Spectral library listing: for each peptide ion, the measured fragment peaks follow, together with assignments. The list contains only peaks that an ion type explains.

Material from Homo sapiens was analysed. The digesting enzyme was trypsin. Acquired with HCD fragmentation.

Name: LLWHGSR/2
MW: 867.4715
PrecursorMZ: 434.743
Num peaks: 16
110.071 20 imm. H
159.091 64 imm. W
175.119 17 y1
199.180 49 a2
227.175 11 b2
228.619 44 y4^2
313.145 39 y5-NH3^2
319.172 40 y3
321.658 37 y5^2
324.145 15 internal WH
378.200 18 y6^2
439.203 6 y4-NH3
456.231 77 y4
625.285 5 y5-NH3
642.310 100 y5
755.393 19 y6
Chance of being right: 99%

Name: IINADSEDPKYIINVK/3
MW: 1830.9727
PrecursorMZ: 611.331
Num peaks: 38
129.102 53 y1-H2O
130.086 14 y1-NH3
147.113 28 y1
158.092 18 internal NA-CO
186.087 24 internal NA
199.180 100 a2
226.155 14 internal PK
227.175 23 b2
228.134 11 internal IN
246.181 11 y2
301.114 8 internal NAD
332.108 5 internal DSE
341.218 7 b3
343.198 5 y3-NH3
360.224 13 y3
388.146 4 internal NADS
447.135 5 internal DSED
473.308 11 y4
487.805 24 y8^2
502.302 4 internal PKYI
586.392 8 y5
615.388 6 internal PKYII
653.357 10 y11^2
710.869 10 y12^2
746.386 12 y13^2
749.455 16 y6
803.409 30 y14^2
803.910 32 y14^2 iso1
859.952 6 y15^2
860.453 7 y15^2 iso1
957.583 2 y8-NH3
974.604 37 y8
1089.632 5 y9
1218.674 4 y10
1229.568 1 b11-NH3
1246.595 5 b11
1305.706 5 y11
1420.733 5 y12
Chance of being right: 99%

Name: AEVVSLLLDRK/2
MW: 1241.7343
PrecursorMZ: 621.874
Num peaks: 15
129.102 99 y1-H2O
173.092 31 a2
201.087 83 b2
300.155 55 b3
303.214 17 y2
418.240 12 y3
422.765 7 y7^2
472.303 11 y8^2
521.833 7 y9^2
531.325 16 y4
644.410 32 y5
757.494 23 y6
844.525 100 y7
943.593 56 y8
1042.660 24 y9
Chance of being right: 99%

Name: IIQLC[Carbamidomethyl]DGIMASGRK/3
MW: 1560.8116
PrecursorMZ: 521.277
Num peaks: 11
129.102 100 y1-H2O
199.180 55 a2
227.175 15 b2
303.213 9 y2
447.267 14 y4
649.347 42 y6
659.324 23 y12-H2O^2
819.454 20 y8
934.476 15 y9
1094.507 20 y10
1207.592 4 y11
Chance of being right: 99%